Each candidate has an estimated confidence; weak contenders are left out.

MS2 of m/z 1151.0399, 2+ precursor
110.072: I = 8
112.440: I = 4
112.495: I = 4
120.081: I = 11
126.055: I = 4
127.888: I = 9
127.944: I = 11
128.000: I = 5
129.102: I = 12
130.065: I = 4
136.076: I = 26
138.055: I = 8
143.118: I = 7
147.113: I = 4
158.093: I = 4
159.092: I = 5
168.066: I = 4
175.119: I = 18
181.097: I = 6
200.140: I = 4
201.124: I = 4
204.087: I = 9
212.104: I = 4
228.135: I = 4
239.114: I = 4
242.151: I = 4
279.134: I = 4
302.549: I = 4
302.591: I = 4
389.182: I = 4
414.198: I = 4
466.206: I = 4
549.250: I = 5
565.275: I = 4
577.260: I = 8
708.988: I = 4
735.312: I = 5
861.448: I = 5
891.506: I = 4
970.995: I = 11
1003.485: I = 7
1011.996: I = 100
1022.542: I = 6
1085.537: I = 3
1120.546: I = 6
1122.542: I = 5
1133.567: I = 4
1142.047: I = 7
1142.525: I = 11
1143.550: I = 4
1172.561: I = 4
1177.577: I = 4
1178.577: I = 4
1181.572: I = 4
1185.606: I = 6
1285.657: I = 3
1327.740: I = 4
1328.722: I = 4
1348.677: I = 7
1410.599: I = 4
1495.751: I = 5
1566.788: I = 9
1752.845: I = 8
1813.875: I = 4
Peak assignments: 175.119: y_1 +R, 891.506: y_7, 1022.542: y_8 +M, 1185.606: y_9 +Y, 1348.677: y_10 +Y, 1495.751: y_11 +F, 1566.788: y_12 +A, 1752.845: y_14 +GE, 1011.996: y_16^2 +NR, 549.250: b_4, 735.312: b_6 +GE, 1410.599: b_11, 158.093: y_1-17, 1003.485: y_16-17^2, 1142.047: prec-18^2, 1142.525: prec-17^2, 242.151: internal-QI, 120.081: F immonium, 136.076: Y immonium
Best match: YDNRGEAFYYMYQQILAR
Conf.: high, 99%
Mods: none; Formula: C105H149N27O30S; Precursor mass error: -1.4 ppm; Matched intensity: 51%; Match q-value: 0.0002; Observed mass: 2300.065 Da; Order taken from the database: Y1-D2, N3-R4, G5-E6, Y12-A17

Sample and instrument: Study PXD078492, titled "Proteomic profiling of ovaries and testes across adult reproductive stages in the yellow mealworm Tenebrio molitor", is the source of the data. The sample is from Tenebrio molitor. Enzyme used for proteolysis: trypsin. Spectra were acquired by HCD fragmentation; the instrument was Q Exactive HF.